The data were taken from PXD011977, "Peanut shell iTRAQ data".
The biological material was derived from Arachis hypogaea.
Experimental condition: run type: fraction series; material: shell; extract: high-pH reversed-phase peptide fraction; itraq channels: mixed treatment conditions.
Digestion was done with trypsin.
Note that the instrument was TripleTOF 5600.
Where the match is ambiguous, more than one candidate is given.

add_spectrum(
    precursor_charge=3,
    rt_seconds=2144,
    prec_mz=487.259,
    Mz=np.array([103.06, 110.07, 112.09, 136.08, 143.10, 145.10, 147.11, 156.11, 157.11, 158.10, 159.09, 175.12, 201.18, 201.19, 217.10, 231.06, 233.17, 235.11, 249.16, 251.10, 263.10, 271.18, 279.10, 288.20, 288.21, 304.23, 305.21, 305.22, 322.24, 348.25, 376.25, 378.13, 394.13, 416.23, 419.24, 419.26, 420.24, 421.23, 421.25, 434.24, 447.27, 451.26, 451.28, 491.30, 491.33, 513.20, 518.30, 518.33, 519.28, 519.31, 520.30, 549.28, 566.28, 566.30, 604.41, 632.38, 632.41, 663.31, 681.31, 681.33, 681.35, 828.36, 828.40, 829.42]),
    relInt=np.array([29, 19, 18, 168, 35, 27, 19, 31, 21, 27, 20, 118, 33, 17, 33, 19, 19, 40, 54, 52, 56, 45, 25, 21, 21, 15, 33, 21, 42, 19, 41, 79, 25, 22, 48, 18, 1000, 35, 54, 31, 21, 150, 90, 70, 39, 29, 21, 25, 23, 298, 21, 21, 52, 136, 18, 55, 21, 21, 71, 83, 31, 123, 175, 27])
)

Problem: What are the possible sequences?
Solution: [iTRAQ8plex]-DVIFDDYLR (confidence 0.99)

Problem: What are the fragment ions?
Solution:
| m/z | ion |
|---|---|
| 112.09 | imm(R-NH3) |
| 136.08 | imm(Y) |
| 157.11 | y1-H2O |
| 158.10 | y1-NH3 |
| 175.12 | y1 |
| 231.06 | int(DD) |
| 235.11 | int(FD-CO) |
| 251.10 | int(DY-CO) |
| 263.10 | int(FD) |
| 271.18 | y2-NH3 |
| 279.10 | int(DY) |
| 288.20 | y2 |
| 305.22 | cleaved tag |
| 378.13 | int(FDD) |
| 394.13 | int(DDY) |
| 420.24 | b1 |
| 421.25 | b1+i |
| 434.24 | y3-NH3 |
| 451.26 | y3 |
| 491.30 | a2 |
| 519.31 | b2 |
| 549.28 | y4-NH3 |
| 566.30 | y4 |
| 604.41 | a3 |
| 632.38 | b3 |
| 663.31 | y5-H2O |
| 681.33 | y5 |
| 828.40 | y6 |

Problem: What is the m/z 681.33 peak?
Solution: What appears at m/z 681.33 is y5, namely the last 5 residues (DDYLR), charge 1+.